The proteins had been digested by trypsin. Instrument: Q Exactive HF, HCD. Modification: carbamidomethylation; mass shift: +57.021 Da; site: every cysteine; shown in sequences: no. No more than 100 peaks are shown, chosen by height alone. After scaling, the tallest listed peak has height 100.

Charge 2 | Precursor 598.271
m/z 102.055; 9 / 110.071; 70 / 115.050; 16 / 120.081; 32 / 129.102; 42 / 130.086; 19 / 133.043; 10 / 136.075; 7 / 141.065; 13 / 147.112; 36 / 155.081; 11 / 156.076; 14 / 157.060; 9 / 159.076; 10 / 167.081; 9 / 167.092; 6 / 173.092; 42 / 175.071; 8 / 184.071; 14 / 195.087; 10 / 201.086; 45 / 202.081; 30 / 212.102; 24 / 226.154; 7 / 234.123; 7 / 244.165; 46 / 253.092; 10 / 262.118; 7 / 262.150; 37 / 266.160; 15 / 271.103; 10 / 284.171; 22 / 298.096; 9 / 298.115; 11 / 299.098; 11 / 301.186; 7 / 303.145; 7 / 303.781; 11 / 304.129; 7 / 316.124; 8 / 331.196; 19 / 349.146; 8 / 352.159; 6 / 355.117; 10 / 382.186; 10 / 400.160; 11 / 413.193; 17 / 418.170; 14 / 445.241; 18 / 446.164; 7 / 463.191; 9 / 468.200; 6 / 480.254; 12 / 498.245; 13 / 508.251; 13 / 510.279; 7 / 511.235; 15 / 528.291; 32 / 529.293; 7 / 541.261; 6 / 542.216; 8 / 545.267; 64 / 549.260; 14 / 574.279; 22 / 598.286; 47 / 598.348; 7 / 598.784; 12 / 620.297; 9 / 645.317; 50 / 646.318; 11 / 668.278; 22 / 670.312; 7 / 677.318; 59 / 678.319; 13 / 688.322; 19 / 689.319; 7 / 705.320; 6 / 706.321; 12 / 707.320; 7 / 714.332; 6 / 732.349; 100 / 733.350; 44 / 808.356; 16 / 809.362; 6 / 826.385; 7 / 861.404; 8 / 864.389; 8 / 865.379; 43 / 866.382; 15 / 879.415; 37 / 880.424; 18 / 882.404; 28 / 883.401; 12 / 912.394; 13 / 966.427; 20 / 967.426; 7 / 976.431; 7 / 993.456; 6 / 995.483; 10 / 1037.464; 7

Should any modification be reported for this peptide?
No modification to report.

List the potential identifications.
GTATGMGAATDSR
Reliability: confident

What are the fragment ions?
141.065 [b2-H2O]; 159.076 [b2]; 212.102 [b3-H2O]; 262.150 [y2]; 549.260 [y5]; 620.297 [y6]; 677.318 [y7]; 678.319 [y7 iso1]; 808.356 [y8]; 809.362 [y8 iso1]; 865.379 [y9]; 866.382 [y9 iso1]; 966.427 [y10]; 967.426 [y10 iso1]; 1037.464 [y11]
Further peaks fit a co-eluting peptide: GGSNFSAENSPK, 2+, precursor 597.77. Ions: 115.050 [b2]; 147.112 [y1]; 202.081 [b3]; 244.165 [y2]; 316.124 [b4]; 331.196 [y3]; 445.241 [y4]; 463.191 [b5]; 574.279 [y5]; 645.317 [y6]; 732.349 [y7]; 879.415 [y8]; 993.456 [y9]